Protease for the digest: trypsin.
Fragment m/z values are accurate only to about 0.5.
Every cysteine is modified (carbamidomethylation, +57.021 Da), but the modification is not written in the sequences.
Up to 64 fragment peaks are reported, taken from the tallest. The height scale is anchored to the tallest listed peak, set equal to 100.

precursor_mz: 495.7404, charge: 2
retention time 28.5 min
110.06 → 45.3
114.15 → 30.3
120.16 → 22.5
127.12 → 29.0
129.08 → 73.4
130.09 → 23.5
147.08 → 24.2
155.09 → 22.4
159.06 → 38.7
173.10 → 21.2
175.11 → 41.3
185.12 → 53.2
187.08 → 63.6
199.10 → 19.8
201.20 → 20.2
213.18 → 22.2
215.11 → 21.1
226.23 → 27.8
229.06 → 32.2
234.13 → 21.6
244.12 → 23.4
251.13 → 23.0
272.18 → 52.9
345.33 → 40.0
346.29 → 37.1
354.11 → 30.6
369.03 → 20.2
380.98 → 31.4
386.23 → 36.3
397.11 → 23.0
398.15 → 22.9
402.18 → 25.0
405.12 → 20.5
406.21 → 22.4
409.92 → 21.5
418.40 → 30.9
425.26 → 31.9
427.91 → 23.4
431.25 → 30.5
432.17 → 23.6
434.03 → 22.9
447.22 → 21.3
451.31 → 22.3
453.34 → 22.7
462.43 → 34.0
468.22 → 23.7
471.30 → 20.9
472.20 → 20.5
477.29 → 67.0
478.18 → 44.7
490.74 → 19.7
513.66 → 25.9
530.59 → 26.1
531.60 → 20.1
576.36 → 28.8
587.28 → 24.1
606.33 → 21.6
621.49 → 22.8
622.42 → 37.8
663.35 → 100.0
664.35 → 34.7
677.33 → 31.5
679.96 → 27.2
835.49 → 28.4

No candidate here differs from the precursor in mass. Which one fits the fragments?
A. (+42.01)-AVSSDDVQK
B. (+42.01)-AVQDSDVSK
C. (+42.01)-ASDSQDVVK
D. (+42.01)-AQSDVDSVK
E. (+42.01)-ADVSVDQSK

E, sequence (+42.01)-ADVSVDQSK.

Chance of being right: 99%
Marked peaks: b(1) at 114.15, y(1)-H2O at 129.08, y(1) at 147.08, a(2) at 201.20, b(2) at 229.06, y(2) at 234.13, b(4)-H2O at 397.11, y(4) at 477.29, y(5) at 576.36, y(6) at 663.35, y(6) 13C at 664.35